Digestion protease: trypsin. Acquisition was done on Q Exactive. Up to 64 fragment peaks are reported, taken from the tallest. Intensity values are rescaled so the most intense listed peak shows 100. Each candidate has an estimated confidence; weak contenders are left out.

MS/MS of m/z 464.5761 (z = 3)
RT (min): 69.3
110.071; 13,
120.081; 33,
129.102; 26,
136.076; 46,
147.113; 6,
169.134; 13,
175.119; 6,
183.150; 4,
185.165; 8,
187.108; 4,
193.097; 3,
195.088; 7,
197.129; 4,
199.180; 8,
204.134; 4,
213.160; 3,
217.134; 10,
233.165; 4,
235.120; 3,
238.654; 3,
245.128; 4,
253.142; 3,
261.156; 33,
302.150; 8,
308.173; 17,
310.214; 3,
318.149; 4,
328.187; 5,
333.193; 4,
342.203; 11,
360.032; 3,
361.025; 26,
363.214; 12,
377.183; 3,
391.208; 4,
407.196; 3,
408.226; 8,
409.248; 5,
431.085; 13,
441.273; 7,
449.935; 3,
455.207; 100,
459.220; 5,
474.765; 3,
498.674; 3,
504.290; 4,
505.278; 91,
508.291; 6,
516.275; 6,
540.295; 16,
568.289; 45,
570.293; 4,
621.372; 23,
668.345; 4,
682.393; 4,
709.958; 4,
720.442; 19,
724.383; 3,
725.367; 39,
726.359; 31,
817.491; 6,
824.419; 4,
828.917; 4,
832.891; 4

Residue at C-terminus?
Residue: lysine (K).

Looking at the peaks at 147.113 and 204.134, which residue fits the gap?
The spacing comes out at 57.021. That corresponds to glycine (G), residue mass 57.021.

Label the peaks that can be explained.
147.11 is y1, 204.13 is y2, 261.16 is y3, 408.23 is y4, 505.28 is y5, 253.14 is y5++, 668.35 is y6, 725.37 is y7, 195.09 is b2, 308.17 is b3, 455.21 is b4, 568.29 is b5, 724.38 is b7, 129.10 is y1-H2O, 187.11 is y2-NH3, 391.21 is b4-CH4SO, 540.30 is a5, 185.17 is int. LV-CO, 213.16 is int. LV, 217.13 is int. PF-CO, 245.13 is int. PF, 302.15 is int. PFG, 318.15 is int. GLM[+15.9949], 110.07 is Imm-H, 120.08 is Imm-F, 136.08 is Imm-Y

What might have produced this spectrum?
{"HGLM[+15.9949]LVGYPFGGK": "secure"}

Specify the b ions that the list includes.
b2, b3, b4, b5 and b7.

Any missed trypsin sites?
None.

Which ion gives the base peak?
m/z 455.207 represents b4, namely the first 4 residues (HGLM), charge 1+.